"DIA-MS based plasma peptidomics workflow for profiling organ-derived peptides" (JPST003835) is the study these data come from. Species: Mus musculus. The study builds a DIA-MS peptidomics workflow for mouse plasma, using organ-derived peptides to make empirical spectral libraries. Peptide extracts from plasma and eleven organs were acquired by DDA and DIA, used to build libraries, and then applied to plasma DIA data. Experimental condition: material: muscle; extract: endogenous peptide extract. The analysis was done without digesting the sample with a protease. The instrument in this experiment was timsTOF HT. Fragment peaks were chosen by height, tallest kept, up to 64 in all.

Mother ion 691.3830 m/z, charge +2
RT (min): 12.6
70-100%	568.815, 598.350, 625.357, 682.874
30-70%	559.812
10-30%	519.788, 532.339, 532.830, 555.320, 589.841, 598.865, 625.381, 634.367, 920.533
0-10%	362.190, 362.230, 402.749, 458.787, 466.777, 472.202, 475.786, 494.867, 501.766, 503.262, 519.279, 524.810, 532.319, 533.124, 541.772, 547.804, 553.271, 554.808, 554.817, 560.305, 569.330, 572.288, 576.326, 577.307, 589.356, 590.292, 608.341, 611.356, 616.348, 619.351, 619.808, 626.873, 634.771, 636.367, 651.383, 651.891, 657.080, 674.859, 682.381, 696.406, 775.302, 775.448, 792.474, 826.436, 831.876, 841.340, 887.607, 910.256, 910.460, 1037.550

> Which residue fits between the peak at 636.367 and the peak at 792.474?
The distance between the peaks is 156.107, which fits the residue mass of arginine (R), 156.101.

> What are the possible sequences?
ADFKQRYKVLN
Certainty: near certain, 99%

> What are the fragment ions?
519.28 is b8^2, 524.81 is y8^2, 559.81 is b9-18^2, 560.31 is b9-17^2, 568.82 is b9^2, 572.29 is b5-18, 576.33 is KQRY internal, 589.84 is y9-17^2, 590.29 is b5, 598.35 is y9^2, 616.35 is b10-18^2, 619.35 is y5-17, 625.36 is b10^2, 636.37 is y5, 682.38 is precursor-18^2, 682.87 is precursor-17^2, 775.45 is y6-17, 792.47 is y6, 920.53 is y7, 1037.55 is b8

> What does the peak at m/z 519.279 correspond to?
What appears at m/z 519.279 is b8^2, namely the first 8 residues (ADFKQRYK), charge 2+.